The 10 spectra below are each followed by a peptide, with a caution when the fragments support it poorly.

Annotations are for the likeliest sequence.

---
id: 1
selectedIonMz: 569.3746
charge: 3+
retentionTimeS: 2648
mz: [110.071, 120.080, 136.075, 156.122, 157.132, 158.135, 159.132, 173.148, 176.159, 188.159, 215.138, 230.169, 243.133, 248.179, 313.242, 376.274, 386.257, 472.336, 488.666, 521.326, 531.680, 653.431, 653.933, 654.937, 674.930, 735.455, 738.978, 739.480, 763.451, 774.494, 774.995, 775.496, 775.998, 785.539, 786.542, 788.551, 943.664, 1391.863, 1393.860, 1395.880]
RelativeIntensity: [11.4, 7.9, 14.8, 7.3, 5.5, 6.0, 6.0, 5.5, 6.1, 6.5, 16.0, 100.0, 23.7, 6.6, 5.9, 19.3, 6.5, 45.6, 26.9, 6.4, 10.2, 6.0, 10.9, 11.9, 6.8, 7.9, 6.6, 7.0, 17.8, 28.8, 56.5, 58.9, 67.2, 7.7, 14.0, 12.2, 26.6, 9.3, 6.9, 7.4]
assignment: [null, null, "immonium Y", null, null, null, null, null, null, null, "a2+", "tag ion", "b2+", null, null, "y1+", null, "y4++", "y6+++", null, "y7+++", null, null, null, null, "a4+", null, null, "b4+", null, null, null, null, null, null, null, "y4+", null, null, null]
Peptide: LEYK[+229.1629]PIK[+229.1629]K[+229.1629]
ID confidence: tentative, 40%
Other contenders: n/a

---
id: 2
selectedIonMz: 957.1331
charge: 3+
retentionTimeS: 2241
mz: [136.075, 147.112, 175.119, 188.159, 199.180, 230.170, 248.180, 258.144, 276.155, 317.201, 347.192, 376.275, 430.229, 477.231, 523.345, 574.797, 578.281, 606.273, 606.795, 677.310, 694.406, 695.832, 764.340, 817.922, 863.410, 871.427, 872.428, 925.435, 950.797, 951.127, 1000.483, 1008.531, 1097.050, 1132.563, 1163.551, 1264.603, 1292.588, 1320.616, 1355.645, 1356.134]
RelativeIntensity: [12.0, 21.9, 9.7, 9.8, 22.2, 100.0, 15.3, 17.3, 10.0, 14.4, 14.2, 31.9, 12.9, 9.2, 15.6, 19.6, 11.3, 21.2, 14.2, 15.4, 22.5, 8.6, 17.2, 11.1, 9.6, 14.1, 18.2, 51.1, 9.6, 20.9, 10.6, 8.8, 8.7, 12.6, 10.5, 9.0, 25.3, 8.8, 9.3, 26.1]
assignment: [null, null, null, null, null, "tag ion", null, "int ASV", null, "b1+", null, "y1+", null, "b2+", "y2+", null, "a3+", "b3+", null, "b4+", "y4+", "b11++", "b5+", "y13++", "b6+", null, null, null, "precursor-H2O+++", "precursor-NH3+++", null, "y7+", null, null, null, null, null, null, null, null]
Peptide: [+229.1629]-SC[+57.0215]EASVGQGERPSASQGQEGNFK[+229.1629] via the M+1 peak
ID confidence: confident, 98%
Other contenders: n/a

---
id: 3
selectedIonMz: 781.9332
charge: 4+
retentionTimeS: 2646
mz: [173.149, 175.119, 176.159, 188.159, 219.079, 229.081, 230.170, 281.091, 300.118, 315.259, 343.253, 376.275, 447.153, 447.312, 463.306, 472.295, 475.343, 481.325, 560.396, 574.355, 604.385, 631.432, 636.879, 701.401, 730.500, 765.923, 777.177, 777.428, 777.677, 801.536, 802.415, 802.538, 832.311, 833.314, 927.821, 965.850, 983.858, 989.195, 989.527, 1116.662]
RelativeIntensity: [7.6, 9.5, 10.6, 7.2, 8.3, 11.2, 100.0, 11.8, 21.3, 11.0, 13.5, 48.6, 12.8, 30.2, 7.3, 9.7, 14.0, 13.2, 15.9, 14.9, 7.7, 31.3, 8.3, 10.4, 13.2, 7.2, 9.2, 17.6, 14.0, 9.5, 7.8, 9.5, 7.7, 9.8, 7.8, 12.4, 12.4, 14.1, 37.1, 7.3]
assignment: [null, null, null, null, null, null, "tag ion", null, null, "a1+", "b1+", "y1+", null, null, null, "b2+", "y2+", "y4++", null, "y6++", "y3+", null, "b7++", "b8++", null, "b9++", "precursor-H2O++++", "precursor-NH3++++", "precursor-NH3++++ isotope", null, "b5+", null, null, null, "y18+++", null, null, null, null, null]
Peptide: [+229.1629]-IEENSLK[+229.1629]EEESTEGEK[+229.1629]EVK[+229.1629] via the M+1 peak
ID confidence: confident, 99%
Other contenders: n/a

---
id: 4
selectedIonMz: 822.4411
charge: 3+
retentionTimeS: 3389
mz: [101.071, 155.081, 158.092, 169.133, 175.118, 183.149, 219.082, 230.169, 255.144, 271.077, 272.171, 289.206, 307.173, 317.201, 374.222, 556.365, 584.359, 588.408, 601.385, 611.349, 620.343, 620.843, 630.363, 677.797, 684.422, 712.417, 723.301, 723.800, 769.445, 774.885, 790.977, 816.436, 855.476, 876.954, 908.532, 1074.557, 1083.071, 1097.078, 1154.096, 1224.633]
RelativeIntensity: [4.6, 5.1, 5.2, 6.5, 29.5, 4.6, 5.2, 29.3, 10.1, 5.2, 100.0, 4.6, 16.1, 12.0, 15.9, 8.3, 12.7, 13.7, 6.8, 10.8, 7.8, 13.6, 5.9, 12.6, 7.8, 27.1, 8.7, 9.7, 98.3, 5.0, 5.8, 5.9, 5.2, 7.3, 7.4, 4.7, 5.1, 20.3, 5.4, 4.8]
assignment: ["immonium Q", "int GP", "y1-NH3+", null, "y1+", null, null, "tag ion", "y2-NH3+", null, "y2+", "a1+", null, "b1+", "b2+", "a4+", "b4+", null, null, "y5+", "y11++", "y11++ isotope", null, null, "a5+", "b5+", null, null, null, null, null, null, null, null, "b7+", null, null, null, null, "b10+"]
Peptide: [+229.1629]-SGPLQPVNSDSALNSRPLEPR via the M+2 peak
ID confidence: leaning, 70%
Other contenders: [+229.1629]-SGPLQPVNSDSALN[+0.9840]SRPLEPR via the M+1 peak [doubtful, 15%]
Deamidation and a 13C precursor both add about 1 Da.

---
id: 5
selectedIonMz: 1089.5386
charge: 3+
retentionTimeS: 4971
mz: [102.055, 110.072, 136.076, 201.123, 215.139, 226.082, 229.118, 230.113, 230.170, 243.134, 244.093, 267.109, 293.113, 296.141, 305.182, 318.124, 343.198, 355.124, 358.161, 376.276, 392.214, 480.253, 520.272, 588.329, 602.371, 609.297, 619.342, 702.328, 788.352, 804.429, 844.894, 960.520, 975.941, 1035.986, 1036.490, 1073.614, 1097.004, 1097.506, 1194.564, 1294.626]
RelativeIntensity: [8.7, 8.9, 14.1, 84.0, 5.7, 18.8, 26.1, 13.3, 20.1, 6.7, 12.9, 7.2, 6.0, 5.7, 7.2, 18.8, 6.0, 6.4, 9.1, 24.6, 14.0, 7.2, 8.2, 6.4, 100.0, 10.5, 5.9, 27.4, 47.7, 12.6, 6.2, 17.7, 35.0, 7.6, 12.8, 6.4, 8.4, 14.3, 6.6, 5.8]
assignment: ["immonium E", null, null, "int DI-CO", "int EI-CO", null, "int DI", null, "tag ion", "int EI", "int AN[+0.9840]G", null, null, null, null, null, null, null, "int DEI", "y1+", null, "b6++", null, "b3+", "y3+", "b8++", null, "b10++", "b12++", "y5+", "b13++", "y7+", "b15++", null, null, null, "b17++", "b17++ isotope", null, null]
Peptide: [+229.1629]-SRDEIEEEAN[+0.9840]GDIFDIEIGVSDPEK[+229.1629] via the M+1 peak
ID confidence: fairly confident, 90%
Other contenders: n/a

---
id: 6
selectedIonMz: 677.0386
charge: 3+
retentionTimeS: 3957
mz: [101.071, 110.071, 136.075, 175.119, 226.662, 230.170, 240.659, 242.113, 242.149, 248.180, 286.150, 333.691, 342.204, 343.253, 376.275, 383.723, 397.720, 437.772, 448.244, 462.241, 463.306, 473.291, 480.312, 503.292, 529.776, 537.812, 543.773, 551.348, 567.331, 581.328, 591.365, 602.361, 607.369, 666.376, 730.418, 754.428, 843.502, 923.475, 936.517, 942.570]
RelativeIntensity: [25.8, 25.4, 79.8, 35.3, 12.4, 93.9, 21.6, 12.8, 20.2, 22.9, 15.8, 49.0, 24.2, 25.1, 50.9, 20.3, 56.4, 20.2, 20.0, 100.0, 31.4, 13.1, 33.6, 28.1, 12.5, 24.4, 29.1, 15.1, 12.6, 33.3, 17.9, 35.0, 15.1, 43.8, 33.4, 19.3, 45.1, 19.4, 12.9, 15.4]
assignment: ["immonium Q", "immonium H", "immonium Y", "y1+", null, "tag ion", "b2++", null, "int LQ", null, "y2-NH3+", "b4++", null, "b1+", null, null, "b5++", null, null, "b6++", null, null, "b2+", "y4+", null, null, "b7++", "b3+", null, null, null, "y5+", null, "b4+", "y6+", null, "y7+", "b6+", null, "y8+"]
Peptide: [+229.1629]-LHADQEYVLQVSLQR via the M+1 peak
ID confidence: confident, 99%
Other contenders: n/a

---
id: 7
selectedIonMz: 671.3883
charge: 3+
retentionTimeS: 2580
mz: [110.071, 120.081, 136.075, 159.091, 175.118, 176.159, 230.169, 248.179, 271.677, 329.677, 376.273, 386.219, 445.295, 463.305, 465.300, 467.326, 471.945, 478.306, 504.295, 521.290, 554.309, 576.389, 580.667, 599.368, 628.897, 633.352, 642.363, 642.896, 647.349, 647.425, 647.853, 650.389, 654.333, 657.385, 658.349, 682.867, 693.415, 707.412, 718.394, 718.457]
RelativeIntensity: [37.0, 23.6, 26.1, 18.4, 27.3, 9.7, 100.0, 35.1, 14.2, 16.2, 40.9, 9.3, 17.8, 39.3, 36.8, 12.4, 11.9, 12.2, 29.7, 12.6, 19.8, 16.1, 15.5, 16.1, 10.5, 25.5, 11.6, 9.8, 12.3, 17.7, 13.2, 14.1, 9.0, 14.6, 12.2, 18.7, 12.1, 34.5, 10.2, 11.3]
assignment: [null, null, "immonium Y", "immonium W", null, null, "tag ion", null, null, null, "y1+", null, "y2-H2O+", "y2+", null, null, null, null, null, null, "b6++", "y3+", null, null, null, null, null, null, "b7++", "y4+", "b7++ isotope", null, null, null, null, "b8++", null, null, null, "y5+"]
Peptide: [+229.1629]-K[+229.1629]YGEGNWAAISK[+229.1629] via the M+1 peak
ID confidence: confident, 99%
Other contenders: n/a

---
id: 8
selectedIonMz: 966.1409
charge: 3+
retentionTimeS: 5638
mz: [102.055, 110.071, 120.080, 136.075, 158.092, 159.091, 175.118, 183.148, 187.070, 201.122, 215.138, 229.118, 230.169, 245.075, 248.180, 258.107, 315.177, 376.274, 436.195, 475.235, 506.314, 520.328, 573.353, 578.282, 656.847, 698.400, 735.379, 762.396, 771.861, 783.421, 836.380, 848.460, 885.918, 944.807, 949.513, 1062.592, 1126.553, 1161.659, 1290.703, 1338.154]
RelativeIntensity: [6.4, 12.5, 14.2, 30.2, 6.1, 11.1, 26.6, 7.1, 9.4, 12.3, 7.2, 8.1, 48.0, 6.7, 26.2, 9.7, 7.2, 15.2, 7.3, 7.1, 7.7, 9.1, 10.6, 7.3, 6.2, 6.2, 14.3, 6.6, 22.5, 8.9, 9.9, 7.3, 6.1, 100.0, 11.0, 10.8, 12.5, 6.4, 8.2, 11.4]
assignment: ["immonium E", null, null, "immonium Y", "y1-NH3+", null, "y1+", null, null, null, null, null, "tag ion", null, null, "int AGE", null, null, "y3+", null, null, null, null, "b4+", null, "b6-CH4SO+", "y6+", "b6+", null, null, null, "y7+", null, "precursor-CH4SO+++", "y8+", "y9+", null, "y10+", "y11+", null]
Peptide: [+229.1629]-GSGM[+15.9949]IAGESSLAYDEVITISLVTC[+57.0215]R plus a sodium ion in place of a proton (+21.982 Da), site not determined
ID confidence: tentative, 40%
Other contenders: n/a

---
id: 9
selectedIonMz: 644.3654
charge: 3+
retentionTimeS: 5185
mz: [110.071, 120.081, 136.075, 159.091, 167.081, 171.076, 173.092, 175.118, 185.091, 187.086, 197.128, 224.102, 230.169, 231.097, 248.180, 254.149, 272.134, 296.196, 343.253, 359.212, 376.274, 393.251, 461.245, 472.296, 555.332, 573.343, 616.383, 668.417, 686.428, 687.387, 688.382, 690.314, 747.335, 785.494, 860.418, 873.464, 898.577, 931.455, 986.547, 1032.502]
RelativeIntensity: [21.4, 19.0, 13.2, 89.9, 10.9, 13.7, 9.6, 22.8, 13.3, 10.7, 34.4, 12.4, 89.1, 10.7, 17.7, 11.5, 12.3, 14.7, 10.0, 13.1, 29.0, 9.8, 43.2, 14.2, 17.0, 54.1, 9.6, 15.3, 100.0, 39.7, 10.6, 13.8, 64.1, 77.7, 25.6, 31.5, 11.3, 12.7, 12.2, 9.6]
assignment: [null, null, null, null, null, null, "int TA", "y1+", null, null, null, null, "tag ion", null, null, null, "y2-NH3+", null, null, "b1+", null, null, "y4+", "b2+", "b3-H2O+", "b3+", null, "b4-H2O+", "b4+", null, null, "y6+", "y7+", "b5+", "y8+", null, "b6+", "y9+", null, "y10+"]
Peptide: [+229.1629]-ELTLVLTAIGNDTANR via the M+1 peak
ID confidence: confident, 99%
Other contenders: n/a

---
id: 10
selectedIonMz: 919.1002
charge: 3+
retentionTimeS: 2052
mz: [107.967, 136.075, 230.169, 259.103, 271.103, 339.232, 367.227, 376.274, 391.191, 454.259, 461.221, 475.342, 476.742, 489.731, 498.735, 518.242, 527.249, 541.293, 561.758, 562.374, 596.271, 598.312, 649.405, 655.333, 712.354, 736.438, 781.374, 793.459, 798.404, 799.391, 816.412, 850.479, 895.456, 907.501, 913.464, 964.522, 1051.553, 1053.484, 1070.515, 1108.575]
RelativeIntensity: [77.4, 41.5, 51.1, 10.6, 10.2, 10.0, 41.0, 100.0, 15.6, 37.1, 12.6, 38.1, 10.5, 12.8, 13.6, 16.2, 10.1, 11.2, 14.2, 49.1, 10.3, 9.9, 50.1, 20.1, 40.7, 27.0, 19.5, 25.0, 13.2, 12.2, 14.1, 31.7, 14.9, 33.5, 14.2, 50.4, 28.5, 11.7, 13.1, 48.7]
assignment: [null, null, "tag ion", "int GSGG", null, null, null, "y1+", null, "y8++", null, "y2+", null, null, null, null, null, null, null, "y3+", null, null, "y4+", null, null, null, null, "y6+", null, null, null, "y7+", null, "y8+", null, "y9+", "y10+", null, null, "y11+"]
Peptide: [+229.1629]-GGSGFSAGSSQGGM[+15.9949]SFGSGGGSGSSVK[+229.1629]
ID confidence: fairly confident, 90%
Other contenders: n/a

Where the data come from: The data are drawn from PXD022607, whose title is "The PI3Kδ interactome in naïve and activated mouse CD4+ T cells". Species of origin: Mus musculus. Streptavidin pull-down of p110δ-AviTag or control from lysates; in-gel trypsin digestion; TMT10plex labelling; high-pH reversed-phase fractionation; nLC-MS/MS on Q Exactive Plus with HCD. Sample details: material: CD4+ T cell blasts; extract: streptavidin affinity purification; mixed: p110δ-AviTag vs control pull-down, unstimulated vs TCR-stimulated. For digestion, trypsin was used. Setup: Q Exactive Plus, HCD.